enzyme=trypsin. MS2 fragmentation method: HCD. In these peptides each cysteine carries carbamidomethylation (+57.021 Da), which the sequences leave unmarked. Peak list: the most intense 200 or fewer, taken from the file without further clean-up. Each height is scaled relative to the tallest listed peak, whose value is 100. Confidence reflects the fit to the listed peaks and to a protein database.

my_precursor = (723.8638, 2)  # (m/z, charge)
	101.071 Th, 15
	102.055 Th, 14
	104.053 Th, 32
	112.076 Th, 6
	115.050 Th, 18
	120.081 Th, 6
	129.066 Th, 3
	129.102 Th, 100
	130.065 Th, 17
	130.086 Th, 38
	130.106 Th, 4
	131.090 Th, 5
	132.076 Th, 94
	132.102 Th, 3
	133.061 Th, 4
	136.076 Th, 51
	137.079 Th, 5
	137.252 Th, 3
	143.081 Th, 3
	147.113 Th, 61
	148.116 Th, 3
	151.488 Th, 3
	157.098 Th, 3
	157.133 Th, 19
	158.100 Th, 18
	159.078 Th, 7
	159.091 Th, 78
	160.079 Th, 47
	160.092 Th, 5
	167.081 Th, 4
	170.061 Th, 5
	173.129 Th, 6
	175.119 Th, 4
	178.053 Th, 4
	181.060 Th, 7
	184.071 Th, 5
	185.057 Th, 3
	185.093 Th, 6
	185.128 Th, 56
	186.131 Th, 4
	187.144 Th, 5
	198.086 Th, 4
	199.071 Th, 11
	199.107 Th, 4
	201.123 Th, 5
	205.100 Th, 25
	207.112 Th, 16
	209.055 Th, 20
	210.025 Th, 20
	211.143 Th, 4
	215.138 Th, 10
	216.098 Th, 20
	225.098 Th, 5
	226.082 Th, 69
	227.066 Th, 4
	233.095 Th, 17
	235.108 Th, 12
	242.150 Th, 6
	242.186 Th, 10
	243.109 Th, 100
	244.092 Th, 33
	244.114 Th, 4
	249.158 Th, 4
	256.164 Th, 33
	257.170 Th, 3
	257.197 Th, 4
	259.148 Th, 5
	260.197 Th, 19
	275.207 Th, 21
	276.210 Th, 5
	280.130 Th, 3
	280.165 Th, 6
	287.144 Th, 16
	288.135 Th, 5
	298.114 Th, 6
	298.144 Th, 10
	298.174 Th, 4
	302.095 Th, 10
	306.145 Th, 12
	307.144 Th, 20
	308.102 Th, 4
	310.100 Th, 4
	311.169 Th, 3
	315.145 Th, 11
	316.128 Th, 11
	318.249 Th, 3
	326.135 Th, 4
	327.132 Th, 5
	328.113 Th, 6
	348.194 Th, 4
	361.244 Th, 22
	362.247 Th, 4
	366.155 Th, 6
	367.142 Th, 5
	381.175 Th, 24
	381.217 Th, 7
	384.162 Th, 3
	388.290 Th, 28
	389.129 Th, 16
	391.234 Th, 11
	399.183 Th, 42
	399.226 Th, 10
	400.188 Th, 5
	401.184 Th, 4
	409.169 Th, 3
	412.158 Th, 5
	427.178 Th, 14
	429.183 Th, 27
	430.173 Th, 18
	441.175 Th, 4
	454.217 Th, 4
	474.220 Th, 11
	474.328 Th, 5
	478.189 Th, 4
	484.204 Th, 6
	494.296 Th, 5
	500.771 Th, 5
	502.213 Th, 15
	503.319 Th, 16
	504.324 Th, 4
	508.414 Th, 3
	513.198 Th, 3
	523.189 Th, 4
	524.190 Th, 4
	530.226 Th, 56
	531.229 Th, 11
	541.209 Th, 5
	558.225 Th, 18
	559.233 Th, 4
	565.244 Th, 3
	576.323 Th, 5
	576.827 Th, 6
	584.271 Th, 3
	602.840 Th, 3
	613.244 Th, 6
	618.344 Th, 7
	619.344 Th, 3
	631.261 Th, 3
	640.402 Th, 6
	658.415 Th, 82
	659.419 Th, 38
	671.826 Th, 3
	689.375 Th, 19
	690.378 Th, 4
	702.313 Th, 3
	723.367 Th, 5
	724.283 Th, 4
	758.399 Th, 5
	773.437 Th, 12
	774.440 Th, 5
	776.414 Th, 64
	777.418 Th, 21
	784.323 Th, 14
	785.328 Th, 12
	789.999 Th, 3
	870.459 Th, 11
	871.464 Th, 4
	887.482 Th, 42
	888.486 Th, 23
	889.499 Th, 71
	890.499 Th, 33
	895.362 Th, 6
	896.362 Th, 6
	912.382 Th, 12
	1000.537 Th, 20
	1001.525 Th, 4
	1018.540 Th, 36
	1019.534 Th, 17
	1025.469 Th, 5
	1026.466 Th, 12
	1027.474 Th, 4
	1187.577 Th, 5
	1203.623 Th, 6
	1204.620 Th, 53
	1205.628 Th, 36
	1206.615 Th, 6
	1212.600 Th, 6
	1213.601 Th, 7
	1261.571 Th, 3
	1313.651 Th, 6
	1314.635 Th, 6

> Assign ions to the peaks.
101.071 → Imm-Q
129.102 → y1-H2O
130.086 → y1-NH3
130.106 → y1-H2O iso1
131.090 → y1-NH3 iso1
147.113 → y1
148.116 → y1 iso1
159.091 → Imm-W
225.098 → b2-H2O
226.082 → b2-NH3
243.109 → b2
244.114 → b2 iso1
257.197 → y2-H2O
275.207 → y2
276.210 → y2 iso1
302.095 → int ADD
388.290 → y3
389.129 → int SADD
412.158 → b3-NH3
429.183 → b3
500.771 → y9-H2O++
503.319 → y4
504.324 → y4 iso1
541.209 → b4-NH3
558.225 → b4
559.233 → b4 iso1
618.344 → y5
619.344 → y5 iso1
689.375 → y6
690.378 → y6 iso1
758.399 → y7-H2O
776.414 → y7
777.418 → y7 iso1
889.499 → y8
890.499 → y8 iso1
1000.537 → y9-H2O
1001.525 → y9-NH3
1018.540 → y9
1187.577 → y10-NH3
1204.620 → y10
1205.628 → y10 iso1

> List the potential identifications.
- NQWQ[Deamidated]LSADDLKK | secure

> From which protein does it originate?
2',3'-cyclic-nucleotide 3'-phosphodiesterase (CNP, P09543), residues 165 to 176.

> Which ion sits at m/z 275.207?
m/z 275.207 corresponds to y2, i.e. the last 2 residues (KK), charge 1+.